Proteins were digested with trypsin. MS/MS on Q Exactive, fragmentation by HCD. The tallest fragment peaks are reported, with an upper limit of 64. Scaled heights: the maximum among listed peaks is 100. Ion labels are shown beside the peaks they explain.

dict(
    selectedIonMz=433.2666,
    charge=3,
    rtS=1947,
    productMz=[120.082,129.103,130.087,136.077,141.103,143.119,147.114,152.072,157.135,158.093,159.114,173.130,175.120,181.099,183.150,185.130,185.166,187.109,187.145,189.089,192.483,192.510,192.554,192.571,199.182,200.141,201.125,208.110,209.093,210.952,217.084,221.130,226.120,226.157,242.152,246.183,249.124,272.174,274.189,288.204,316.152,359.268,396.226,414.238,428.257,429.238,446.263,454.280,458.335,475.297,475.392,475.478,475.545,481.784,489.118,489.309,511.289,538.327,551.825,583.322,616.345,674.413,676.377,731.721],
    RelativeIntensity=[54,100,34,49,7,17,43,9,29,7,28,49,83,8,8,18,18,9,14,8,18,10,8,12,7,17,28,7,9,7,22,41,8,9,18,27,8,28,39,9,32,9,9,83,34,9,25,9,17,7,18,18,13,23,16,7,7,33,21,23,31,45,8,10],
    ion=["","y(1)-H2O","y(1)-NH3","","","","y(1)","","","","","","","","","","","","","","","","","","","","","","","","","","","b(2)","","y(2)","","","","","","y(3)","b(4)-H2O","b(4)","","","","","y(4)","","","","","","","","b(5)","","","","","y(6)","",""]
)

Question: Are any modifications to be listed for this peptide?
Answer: Nope.

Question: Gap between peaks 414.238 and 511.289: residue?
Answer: Here the gap is 97.051, a match for proline (P) with its residue mass of 97.053.

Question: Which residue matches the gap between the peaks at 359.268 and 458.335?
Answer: The match is valine (V): gap 99.067, residue mass 99.068.

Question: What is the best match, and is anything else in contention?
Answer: KPSTPLSEVIVK (confident)

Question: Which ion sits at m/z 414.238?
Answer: Identity of m/z 414.238: b(4) - the first 4 residues (KPST), charge 1+.

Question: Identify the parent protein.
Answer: DNA topoisomerase 2-binding protein 1 (TOPBP1, Q92547), residues 858 to 869.

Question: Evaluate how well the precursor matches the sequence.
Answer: Calc. m/z 433.2624, error +9.7 ppm.

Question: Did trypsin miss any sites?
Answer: Count: 0.